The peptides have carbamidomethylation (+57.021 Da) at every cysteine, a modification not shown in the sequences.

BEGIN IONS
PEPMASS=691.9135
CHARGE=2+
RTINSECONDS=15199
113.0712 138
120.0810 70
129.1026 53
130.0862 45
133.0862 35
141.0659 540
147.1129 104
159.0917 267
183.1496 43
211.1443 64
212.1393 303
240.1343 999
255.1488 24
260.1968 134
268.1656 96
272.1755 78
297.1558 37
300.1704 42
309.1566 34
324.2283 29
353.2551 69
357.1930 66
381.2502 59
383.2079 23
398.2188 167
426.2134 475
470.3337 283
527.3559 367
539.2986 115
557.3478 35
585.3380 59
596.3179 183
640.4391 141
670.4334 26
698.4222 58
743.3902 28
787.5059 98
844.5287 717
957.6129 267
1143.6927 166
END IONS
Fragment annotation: 147.1129 [y1], 260.1968 [y2], 470.3337 [y4], 527.3559 [y5], 640.4391 [y6], 787.5059 [y7], 844.5287 [y8], 957.6129 [y9], 1143.6927 [y10], 141.0659 [b1], 240.1343 [b2], 426.2134 [b3], 539.2986 [b4], 596.3179 [b5], 743.3902 [b6], 129.1026 [y1-H2O], 130.0862 [y1-NH3], 113.0712 [a1], 212.1393 [a2], 398.2188 [a3], 183.1496 [internal-PI-CO], 211.1443 [internal-PI], 268.1656 [internal-LGP], 272.1755 [internal-WL-CO], 300.1704 [internal-WL], 324.2283 [internal-PII], 357.1930 [internal-WLG], 381.2502 [internal-LGPI], 120.0810 [imm. F], 159.0917 [imm. W]
Sequence: (carb)-PVWLGFLGPIIK
Conf.: 0.99
Mods: carbamylation on the N-terminus; Monoisotopic mass: 1381.8122 Da; Intensity explained: 94%; Neutral mass: 1381.812 Da; Residues the ladder does not order: P9-I10

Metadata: The analysed material came from Homo sapiens. Recorded for this sample: material: high-grade serous ovarian tumour tissue; clinical group: high-grade serous ovarian cancer. Digest: trypsin. How were the ions fragmented? By HCD.